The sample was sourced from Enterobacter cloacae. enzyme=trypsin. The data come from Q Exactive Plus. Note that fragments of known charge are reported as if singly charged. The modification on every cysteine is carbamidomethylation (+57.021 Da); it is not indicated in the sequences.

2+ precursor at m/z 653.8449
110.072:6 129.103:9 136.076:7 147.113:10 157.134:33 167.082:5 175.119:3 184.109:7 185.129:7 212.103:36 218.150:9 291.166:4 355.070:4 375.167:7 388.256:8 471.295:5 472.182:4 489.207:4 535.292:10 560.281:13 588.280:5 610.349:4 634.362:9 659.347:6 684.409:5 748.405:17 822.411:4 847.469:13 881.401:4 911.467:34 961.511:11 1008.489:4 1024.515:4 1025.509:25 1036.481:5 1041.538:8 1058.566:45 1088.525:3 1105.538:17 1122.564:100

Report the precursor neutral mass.
Neutral mass: 1305.675 Da; formula: (m/z − 1.00728) × 2.

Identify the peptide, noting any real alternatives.
1) AIPNYNVM(ox)GLAK | 99%

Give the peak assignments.
129.103 [y1-H2O] | 136.076 [imm Y] | 147.113 [y1] | 157.134 [a2] | 184.109 [int. PN-CO] | 185.129 [b2] | 212.103 [int. PN] | 218.150 [y2] | 375.167 [int. PNY] | 388.256 [y4] | 471.295 [y5-CH4SO] | 489.207 [int. PNYN] | 535.292 [y5] | 588.280 [int. PNYNV] | 634.362 [y6] | 684.409 [y7-CH4SO] | 748.405 [y7] | 847.469 [y8-CH4SO] | 911.467 [y8] | 961.511 [y9-CH4SO] | 1008.489 [y9-NH3] | 1025.509 [y9] | 1058.566 [y10-CH4SO] | 1105.538 [y10-NH3] | 1122.564 [y10]

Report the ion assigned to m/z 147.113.
For m/z 147.113, the assignment is y1: the last residue (K), charge 1+.

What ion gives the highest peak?
m/z 1122.564 is y10: the last 10 residues (PNYNVMGLAK), charge 1+.

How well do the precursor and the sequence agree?
Calc. m/z 653.8448, error +0.1 ppm.